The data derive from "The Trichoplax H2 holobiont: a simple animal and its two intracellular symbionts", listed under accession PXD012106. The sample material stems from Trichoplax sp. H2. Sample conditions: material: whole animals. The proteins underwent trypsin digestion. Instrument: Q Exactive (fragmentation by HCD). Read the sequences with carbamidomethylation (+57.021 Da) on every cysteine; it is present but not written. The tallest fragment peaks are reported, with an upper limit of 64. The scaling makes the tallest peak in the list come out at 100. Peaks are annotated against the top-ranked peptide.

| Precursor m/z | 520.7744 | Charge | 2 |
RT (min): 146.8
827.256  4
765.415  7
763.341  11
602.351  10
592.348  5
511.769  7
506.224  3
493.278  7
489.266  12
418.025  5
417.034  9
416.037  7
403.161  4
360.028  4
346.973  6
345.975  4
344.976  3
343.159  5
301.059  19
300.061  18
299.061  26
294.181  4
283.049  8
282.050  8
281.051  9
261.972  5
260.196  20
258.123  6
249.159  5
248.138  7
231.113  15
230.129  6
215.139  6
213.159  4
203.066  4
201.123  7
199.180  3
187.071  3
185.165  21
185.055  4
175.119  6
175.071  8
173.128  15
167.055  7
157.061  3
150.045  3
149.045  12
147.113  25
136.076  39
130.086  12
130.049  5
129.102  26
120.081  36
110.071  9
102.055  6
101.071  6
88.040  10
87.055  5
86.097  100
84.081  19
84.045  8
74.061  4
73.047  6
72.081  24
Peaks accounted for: 147.113 y_1 +K, 260.196 y_2 +I, 489.266 y_4 +ND, 602.351 y_5 +I, 765.415 y_6 +Y, 129.102 y_1-H2O, 130.086 y_1-NH3, 258.123 b_2-H2O, 763.341 b_6-H2O, 101.071 a_1, 248.138 a_2, 511.769 prec-H2O^2+, 343.159 int(IND), 506.224 int(YIND), 84.045 immonium Q-NH3, 84.081 immonium K-NH3, 86.097 immonium L/I, 87.055 immonium N, 88.040 immonium D, 120.081 immonium F, 136.076 immonium Y
Candidate: QFYINDIK (99%)
Theoretical neutral mass: 1039.5338 Da; Error: +0.4 ppm; Cleavages seen: 5 of 7; Protein: long-chain-fatty-acid--CoA ligase (TRIADDRAFT_36885, B3RIX4); Residues: 697-704; Measured neutral mass: 1039.534 Da; Stretches of unproven order: Q1-F2, N5-D6